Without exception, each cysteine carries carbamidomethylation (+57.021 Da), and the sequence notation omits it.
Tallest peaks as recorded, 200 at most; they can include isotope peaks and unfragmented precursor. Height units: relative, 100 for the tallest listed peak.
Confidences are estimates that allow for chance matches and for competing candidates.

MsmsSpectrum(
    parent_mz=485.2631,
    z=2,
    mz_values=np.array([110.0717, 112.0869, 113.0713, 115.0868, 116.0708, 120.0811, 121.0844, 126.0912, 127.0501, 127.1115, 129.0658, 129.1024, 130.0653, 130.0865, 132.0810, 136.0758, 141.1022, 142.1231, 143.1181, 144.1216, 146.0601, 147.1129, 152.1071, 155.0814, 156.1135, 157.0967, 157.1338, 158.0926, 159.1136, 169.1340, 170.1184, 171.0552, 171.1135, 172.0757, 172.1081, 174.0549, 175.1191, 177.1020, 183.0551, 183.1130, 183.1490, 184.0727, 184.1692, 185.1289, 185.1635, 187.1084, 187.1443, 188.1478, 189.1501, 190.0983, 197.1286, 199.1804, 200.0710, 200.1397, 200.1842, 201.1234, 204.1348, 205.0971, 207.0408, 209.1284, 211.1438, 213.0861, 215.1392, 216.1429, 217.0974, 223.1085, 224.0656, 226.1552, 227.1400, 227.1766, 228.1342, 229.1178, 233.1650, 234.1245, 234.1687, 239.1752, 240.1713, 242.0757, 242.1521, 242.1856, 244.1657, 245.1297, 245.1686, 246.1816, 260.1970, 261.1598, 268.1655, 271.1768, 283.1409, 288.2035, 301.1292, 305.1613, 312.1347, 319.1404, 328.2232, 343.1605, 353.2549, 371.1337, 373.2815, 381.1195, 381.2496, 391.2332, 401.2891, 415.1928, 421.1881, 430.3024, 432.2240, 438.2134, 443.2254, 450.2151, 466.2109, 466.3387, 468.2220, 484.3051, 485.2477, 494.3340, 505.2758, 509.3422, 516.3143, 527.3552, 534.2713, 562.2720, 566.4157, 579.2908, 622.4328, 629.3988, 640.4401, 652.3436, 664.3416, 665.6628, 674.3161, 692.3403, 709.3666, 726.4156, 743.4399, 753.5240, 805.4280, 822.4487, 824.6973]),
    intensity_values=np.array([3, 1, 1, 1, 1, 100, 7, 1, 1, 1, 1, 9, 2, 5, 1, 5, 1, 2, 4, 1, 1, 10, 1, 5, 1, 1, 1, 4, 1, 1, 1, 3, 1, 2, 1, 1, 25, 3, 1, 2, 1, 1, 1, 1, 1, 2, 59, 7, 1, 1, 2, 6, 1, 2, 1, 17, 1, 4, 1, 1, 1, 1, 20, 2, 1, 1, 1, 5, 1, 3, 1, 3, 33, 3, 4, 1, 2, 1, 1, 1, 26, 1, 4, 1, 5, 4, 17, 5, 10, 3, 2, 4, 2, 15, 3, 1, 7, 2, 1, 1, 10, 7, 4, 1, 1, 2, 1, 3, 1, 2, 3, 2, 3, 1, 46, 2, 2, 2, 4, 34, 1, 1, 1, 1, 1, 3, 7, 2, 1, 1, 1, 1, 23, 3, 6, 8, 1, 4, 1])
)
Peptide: FLGFNFPK
Probability correct: 99%
Alternative assignments: none
Modified residues: none; Formula: C50H68N10O10; Precursor error: -0.4 ppm; Matched intensity: 38%; Cleavages seen: 7 of 7; Precursor neutral mass: 968.512 Da; Termini: one end was not made by the enzyme
Assigned peaks: 120.0811 immonium F, 121.0844 immonium F+i, 129.1024 y1-H2O, 130.0865 y1-NH3, 147.1129 y1, 226.1552 y2-H2O, 227.1400 y2-NH3, 233.1650 a2, 234.1687 a2+i, 244.1657 y2, 245.1686 y2+i, 261.1598 b2, 319.1404 internal GFN, 391.2332 y3, 432.2240 internal LGFN, 466.2109 internal GFNF, 505.2758 y4, 579.2908 b5, 652.3436 y5, 692.3403 y6-NH3, 709.3666 y6, 805.4280 y7-NH3, 822.4487 y7

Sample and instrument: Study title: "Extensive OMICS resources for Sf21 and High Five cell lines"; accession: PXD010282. The study's record names Spodoptera frugiperda and Trichoplusia ni. Conditions of this sample: strain: Sf21; material: cells; extract: tryptic peptides, high pH reversed-phase prefractionated; method: MaxQuant Andromeda peak list, HCD FTMS. Proteins were cut into peptides with trypsin. Peaks come from MaxQuant's processed lists, in which most multiply charged fragments are given as 1+.